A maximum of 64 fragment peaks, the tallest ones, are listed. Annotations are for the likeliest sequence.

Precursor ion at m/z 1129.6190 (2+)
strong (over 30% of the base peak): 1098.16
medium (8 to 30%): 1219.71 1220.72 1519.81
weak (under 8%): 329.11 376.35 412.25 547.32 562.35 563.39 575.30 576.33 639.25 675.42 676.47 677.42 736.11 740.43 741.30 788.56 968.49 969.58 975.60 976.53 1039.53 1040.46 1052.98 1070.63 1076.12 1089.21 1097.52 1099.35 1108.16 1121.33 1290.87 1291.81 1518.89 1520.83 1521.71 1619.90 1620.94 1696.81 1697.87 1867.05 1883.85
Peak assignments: y1 = 376.35 | y3 = 562.35 | y4 = 675.42 | y5 = 788.56 | y9 = 1219.71 | y10 = 1290.87 | y12 = 1518.89 | b4 = 740.43 | b6 = 968.49 | b7 = 1039.53 | b13 = 1696.81 | y3+i = 563.39 | b6+i = 969.58 | b7+i = 1040.46 | y10+i = 1291.81
Peptide candidates:
1. [+229.1629]-VM[+15.9949]YTPMAPGNYLISVK[+229.1629] (prob. 0.90)
Formula: C98[13C]8H170N20[15N]2O27S2; Error: -1.0 ppm; Intensity explained: 21%; Bond coverage: 7 of 15; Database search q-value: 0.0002; Measured neutral mass: 2257.223 Da; Residues the ladder does not order: V1-T4, P5-M6, P8-Y11, S14-V15

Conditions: The sample was taken from Homo sapiens. Recorded for this sample: fraction: 2. Protein cleavage by trypsin. Acquired on Orbitrap Fusion Lumos with CID. Fragment m/z values are accurate only to about 0.5.